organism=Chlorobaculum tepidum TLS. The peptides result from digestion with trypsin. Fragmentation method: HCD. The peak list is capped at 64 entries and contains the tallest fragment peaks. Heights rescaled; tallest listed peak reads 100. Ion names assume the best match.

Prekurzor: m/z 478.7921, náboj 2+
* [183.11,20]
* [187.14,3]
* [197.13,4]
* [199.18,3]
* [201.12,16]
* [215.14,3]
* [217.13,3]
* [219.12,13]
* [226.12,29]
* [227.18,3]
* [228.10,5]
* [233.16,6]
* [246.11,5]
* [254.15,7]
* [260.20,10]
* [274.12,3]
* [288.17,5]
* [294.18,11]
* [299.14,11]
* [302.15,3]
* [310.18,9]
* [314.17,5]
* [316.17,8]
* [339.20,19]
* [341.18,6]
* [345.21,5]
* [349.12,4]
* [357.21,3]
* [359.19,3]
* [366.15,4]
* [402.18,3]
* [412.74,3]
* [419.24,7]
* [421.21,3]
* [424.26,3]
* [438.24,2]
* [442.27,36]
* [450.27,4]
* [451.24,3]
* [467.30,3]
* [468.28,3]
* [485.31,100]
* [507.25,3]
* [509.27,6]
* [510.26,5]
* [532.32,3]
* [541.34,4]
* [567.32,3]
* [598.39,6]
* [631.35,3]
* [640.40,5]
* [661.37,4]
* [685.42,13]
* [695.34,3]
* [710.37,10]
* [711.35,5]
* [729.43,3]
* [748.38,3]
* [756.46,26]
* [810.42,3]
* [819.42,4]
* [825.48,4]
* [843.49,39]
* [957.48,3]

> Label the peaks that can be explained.
y2+ at 260.20, y4+ at 485.31, y5+ at 598.39, y6+ at 685.42, y7+ at 756.46, y8+ at 843.49, b2+ at 201.12, b4+ at 359.19, y4-H2O+ at 467.30, y4-NH3+ at 468.28, y8-H2O+ at 825.48, b2-H2O+ at 183.11, b3-H2O+ at 254.15, b4-H2O+ at 341.18, internal-PQ at 226.12, internal-SAS-H2O at 228.10, internal-SAS at 246.11, internal-IPQ at 339.20

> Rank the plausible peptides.
#1 ISASIPQLK (99%)